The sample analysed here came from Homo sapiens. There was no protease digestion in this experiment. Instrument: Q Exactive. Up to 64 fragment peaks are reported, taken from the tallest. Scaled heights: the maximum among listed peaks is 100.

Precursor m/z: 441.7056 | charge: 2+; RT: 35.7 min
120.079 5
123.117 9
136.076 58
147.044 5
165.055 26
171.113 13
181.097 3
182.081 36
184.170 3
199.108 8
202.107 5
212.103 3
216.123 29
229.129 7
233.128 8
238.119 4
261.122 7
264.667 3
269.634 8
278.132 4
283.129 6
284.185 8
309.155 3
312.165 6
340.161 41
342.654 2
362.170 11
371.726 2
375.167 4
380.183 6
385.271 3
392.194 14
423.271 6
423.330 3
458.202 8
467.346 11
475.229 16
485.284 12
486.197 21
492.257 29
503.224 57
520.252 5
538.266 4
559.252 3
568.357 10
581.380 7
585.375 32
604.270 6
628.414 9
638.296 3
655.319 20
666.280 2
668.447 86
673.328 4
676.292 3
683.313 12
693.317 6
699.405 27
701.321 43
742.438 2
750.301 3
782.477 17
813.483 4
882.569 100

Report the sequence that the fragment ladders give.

The precursor has m/z 441.7056 and charge 2+, which gives a neutral mass of 881.397 Da.

y fragments, read from the C-terminus, starting with one water and one proton (19.018):
y1 182.081: +163.063 = Y
y2 283.129: +101.048 = T
y3 380.183: +97.054 = P
How far from the last y ion to MH+? 502.22 = a gap (residues unknown)

b series, read from the N-terminus, beginning at a proton (1.007):
b2 261.122: +260.115 = perhaps L/I + M(+15.99), or P + Y (order unknown)
b? 375.167: +114.045 = a gap consistent with N, or G + G
b? 503.224: +128.057 = Q
b? 701.321: +198.097 = perhaps P + T (order unknown)
The whole peptide (MH+ - H2O) lies 163.07 above the last b ion, matching Y

These singly charged ions give only part of the sequence: [gap 260.115][gap 114.045]QPTY.

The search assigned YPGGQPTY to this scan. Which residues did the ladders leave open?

YP accounts for the 260.115 gap (calc. 260.116).
GG accounts for the 114.045 gap (calc. 114.043).
Whole peptide: calculated 881.392 Da, measured 881.397.

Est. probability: 98%
Labelled peaks: Imm-Y = 136.08; b5 = 503.22; b7 = 701.32; internal-PGGQ = 340.16; y1 = 182.08; b5-17 = 486.20; a5 = 475.23; b7-18 = 683.31; y3-18 = 362.17; a2 = 233.13; b2 = 261.12; y2 = 283.13; y6-18 = 604.27; y3 = 380.18; b4 = 375.17; a7 = 673.33; internal-PGGQPT = 538.27; internal-PGG = 212.10